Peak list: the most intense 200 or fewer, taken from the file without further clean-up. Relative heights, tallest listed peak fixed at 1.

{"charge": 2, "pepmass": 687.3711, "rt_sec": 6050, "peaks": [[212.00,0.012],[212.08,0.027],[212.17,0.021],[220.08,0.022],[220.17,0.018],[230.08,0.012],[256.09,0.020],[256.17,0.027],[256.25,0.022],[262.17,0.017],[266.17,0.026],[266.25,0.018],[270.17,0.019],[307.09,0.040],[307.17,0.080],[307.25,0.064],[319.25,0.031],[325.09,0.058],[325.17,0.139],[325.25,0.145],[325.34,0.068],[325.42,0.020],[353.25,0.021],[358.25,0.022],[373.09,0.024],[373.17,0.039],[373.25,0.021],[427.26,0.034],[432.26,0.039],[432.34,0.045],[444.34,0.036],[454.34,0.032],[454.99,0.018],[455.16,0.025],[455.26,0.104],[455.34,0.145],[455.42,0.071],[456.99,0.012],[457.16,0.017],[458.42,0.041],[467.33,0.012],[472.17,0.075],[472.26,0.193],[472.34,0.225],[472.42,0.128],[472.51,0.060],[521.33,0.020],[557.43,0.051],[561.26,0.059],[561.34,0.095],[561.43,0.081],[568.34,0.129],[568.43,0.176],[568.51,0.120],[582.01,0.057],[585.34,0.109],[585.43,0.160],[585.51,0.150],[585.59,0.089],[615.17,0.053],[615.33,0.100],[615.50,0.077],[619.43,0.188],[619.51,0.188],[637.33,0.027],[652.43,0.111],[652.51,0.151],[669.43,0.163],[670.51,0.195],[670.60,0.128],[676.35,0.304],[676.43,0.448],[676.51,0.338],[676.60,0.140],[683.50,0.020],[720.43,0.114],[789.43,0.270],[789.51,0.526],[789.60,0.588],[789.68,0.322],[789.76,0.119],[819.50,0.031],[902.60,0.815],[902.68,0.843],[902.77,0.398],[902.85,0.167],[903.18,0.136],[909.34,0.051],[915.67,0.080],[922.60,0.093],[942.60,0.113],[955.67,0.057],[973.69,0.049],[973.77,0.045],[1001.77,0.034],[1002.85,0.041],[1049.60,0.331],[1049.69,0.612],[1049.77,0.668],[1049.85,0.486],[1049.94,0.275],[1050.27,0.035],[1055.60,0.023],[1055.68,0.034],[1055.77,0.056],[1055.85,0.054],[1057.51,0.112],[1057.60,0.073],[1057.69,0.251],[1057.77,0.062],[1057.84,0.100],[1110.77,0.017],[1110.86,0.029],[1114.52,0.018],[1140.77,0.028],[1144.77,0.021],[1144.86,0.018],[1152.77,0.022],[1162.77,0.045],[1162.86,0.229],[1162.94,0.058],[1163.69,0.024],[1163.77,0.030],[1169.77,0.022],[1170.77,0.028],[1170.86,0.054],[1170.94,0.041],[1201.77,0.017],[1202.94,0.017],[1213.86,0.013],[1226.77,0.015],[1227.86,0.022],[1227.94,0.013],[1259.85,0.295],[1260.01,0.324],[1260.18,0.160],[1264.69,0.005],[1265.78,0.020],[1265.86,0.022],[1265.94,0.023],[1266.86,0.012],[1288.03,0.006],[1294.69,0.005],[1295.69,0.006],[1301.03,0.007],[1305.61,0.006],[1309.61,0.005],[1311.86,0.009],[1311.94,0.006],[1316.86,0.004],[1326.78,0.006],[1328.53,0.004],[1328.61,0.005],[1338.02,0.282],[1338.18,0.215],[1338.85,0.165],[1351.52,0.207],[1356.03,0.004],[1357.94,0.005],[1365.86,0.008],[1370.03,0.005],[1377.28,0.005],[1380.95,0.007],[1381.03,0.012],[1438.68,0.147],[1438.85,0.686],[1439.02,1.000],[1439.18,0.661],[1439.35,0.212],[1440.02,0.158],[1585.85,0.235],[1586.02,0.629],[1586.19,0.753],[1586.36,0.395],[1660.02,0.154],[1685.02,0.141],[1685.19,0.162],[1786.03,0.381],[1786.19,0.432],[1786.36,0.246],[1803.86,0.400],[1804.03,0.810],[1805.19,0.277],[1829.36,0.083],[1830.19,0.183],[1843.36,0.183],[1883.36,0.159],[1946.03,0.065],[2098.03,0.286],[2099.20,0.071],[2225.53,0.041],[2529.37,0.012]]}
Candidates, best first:
  NPLFLLDEID[+57.0215]K, probability 30%
  NPLFLLDEIDK[+57.0215], probability 5%
  something else, probability 65%
Measured neutral mass: 1372.728 Da
Assignments for the leading candidate: 319.25 = y2; 432.34 = y3; 561.34 = y4; 676.43 = y5; 789.60 = y6; 902.68 = y7; 1049.77 = y8; 1162.86 = y9; 582.01 = y9²⁺; 1260.01 = y10; 212.17 = b2; 325.25 = b3; 472.34 = b4; 585.43 = b5; 942.60 = b8; 1055.77 = b9; 1227.86 = b10; 1144.77 = y9-H2O; 307.17 = b3-H2O; 454.34 = b4-H2O; 455.34 = b4-NH3; 568.43 = b5-NH3; 444.34 = a4

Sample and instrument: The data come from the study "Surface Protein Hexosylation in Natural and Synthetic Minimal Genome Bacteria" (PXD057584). The study's record names Mycoplasmoides genitalium G37 and Mycoplasma mycoides subsp. capri str. GM12. Sample details: strain: JCVI-Syn3A; material: membrane-enriched cell fraction; genotype: synthetic minimal genome; medium: SP4 medium with 3 mg/mL maltose; time: stationary phase; extract: trypsin/Lys-C digest, C18 cleanup. Enzymatic digestion was performed using trypsin. The data come from LTQ Orbitrap Velos Pro. The fragment scans are low resolution (about ±0.5 m/z).